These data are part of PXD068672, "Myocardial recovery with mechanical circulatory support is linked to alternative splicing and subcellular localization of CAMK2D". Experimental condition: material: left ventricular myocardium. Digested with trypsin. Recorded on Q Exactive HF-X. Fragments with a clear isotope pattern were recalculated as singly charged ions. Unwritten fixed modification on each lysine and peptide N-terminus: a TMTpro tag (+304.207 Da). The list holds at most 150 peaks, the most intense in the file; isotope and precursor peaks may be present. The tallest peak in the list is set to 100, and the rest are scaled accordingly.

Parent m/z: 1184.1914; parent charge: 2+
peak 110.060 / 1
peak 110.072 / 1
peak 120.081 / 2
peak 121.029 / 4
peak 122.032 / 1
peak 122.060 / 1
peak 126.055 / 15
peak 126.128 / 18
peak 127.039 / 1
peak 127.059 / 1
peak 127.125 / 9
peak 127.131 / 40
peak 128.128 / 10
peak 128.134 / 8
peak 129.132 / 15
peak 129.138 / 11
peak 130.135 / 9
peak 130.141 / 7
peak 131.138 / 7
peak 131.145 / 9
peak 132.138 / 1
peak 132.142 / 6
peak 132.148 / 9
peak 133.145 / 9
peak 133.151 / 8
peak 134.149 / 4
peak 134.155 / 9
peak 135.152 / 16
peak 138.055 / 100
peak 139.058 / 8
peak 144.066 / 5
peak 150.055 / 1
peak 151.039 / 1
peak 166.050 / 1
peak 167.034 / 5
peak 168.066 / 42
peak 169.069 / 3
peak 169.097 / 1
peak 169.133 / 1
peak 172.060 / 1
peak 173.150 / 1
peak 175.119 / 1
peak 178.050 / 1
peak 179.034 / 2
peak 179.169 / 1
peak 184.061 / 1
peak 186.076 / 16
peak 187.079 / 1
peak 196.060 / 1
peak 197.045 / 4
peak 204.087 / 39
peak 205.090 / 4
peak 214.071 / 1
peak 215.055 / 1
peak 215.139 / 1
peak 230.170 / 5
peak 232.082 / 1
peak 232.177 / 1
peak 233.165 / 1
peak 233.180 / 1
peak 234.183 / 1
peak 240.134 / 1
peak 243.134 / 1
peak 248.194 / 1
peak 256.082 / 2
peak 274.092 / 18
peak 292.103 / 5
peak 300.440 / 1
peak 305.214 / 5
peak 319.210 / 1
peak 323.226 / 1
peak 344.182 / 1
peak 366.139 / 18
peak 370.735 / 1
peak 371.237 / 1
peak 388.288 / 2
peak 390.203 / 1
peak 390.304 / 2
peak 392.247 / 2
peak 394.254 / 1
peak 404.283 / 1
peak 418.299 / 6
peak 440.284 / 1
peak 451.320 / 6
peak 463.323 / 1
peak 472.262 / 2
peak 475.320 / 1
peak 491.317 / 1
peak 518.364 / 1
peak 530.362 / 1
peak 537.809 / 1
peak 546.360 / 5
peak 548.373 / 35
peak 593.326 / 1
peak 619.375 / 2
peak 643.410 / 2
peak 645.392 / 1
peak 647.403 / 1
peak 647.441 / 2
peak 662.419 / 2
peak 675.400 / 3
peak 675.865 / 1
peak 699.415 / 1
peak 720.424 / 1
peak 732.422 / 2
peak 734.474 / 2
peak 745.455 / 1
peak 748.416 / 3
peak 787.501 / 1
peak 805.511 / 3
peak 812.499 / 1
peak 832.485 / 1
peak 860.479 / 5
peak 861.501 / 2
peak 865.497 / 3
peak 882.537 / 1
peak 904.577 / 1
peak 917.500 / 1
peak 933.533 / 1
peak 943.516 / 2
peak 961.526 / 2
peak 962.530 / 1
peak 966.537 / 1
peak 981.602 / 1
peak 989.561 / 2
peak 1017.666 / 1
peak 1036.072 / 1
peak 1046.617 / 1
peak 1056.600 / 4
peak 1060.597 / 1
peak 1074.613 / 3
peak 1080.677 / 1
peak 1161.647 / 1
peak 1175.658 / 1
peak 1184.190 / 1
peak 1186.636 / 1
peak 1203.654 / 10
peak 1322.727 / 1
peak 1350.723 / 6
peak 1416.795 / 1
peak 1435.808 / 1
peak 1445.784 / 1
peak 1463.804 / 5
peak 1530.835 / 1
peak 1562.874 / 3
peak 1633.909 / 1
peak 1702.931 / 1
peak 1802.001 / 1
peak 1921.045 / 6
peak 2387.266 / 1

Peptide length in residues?
A total of 16 residues.

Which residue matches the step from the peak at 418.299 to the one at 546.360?
The separation is 128.061, consistent with glutamine (Q) at residue mass 128.059.

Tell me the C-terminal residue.
K = lysine.

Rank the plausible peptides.
1. LQEGQTLEFLVASVPK - very strong, 99%

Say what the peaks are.
120.081 imm. F, 126.128 reporter, 127.125 reporter, 127.131 reporter, 128.128 reporter, 128.134 reporter, 129.132 reporter, 129.138 reporter, 130.135 reporter, 130.141 reporter, 131.138 reporter, 131.145 reporter, 132.138 reporter, 132.142 reporter, 132.148 reporter, 133.145 reporter, 133.151 reporter, 134.149 reporter, 134.155 reporter, 135.152 reporter, 305.214 intact tag, 344.182 TLE internal, 390.203 LEF internal, 390.304 a1, 418.299 b1, 451.320 y1, 518.364 a2, 530.362 y2-H2O, 546.360 b2, 548.373 y2, 647.441 y3, 675.400 b3, 732.422 b4, 734.474 y4, 745.455 y11-H2O^2, 787.501 y5-H2O, 805.511 y5, 832.485 a5, 860.479 b5, 904.577 y6, 933.533 a6, 943.516 b6-H2O, 961.526 b6, 962.530 b6 13C, 966.537 y15-H2O^2, 1017.666 y7, 1046.617 a7, 1056.600 b7-H2O, 1074.613 b7, 1175.658 a8, 1184.190 precursor^2, 1186.636 b8-NH3, 1203.654 b8, 1322.727 a9, 1350.723 b9, 1435.808 a10, 1445.784 b10-H2O, 1463.804 b10, 1562.874 b11, 1633.909 b12, 1702.931 b13-H2O, 1802.001 b14-H2O

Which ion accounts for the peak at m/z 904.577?
The m/z 904.577 peak is y6, meaning the last 6 residues (VASVPK), charge 1+.

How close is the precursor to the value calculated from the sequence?
Error in ppm: -1.0 (calculated m/z 1184.1926).

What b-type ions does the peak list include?
b1, b2, b3, b4, b5, b6, b7, b8, b9, b10, b11 and b12.

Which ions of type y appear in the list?
y1, y2, y3, y4, y5, y6 and y7.